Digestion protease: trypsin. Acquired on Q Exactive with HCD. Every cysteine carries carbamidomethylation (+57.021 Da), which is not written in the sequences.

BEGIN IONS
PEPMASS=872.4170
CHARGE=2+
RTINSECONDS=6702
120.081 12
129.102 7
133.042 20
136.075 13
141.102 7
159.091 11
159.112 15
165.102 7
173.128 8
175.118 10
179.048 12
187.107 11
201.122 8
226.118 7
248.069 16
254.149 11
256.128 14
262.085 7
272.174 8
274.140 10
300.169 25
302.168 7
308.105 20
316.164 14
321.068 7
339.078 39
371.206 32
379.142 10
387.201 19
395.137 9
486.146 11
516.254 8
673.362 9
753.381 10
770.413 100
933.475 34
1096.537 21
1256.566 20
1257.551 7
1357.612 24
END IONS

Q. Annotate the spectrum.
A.
| m/z | ion |
|---|---|
| 175.118 | y_1 |
| 673.362 | y_6 |
| 770.413 | y_7 |
| 933.475 | y_8 |
| 1096.537 | y_9 |
| 1256.566 | y_10 |
| 1357.612 | y_11 |
| 187.107 | b_2 |
| 274.140 | b_3 |
| 371.206 | y_3-NH3 |
| 753.381 | y_7-NH3 |
| 256.128 | b_3-H2O |
| 159.112 | a_2 |
| 173.128 | internal-SI-CO |
| 201.122 | internal-SI |
| 262.085 | internal-TC |
| 302.168 | internal-SIT |
| 133.042 | imm. C(cam) |
| 136.075 | imm. Y |

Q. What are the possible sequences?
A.
  SVSITCYYPPTSVNR [99%]

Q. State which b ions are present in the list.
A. b2 and b3.

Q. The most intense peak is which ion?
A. The signal at m/z 770.413 corresponds to y_7, namely the last 7 residues (PPTSVNR), charge 1+.